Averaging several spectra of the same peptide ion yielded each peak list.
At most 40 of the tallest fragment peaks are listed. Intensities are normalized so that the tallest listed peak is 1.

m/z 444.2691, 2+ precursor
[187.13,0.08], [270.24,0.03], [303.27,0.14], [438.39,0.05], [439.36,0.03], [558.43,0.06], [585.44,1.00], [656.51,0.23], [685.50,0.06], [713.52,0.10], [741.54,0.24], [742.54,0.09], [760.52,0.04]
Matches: {"RLVSEVGK": "highly likely, 90%"}
Calculated monoisotopic mass: 886.5236 Da
Assigned peaks: 187.13 = y2-NH3, 270.24 = b2, 303.27 = y3, 438.39 = b4-H2O, 585.44 = b5, 656.51 = a6, 713.52 = y7-H2O or a7, 741.54 = b7, 742.54 = b7 isotope

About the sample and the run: The sample analysed here came from Zea mays. Method used for fragmentation: HCD. Fragment tolerance: 0.5 m/z.